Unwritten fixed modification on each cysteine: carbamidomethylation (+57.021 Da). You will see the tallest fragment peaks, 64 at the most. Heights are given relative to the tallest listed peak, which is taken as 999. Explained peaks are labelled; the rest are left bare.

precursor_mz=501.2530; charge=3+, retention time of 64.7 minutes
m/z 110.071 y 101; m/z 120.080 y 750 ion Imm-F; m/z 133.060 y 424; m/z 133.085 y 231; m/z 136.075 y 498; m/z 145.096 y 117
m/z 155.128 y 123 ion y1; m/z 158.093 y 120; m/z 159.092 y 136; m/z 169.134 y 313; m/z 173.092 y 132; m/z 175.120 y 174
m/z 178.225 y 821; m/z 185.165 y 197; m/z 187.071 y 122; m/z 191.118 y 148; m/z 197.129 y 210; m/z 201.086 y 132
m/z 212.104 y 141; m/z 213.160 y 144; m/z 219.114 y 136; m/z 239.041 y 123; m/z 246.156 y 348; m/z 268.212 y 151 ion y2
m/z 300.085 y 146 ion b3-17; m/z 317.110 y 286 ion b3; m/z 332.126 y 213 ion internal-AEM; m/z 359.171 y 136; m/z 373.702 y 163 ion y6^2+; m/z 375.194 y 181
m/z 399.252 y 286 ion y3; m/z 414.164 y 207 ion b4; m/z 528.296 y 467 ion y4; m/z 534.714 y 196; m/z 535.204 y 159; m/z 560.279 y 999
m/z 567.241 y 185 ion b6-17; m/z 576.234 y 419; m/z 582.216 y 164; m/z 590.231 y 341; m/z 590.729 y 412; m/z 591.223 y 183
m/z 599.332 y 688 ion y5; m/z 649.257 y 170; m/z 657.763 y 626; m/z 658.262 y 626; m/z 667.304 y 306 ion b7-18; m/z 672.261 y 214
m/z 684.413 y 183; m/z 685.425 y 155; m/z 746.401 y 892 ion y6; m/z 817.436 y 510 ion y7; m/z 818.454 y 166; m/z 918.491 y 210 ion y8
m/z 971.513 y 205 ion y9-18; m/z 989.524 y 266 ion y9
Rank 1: SNDPVATAFAEMLK(+8.01) (confident)
Modified residues: a heavy SILAC label on K14
Chemical formula: C59[13C]6H104N14[15N]2O22S
Monoisotopic mass: 1500.7374 Da
Mass error: -0.1 ppm
Cleavages seen: 11 of 13

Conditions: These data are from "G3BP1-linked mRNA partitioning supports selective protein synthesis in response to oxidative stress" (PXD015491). Sample species: Homo sapiens. Experimental condition: strain: PC-3; material: cells; extract: streptavidin pull-down of APEX-biotinylated proteins; silac mix: light empty-vector APEX control and heavy APEX-G3BP1. Digestion enzyme: trypsin. Note that the data were acquired on Orbitrap Fusion Lumos with HCD fragmentation.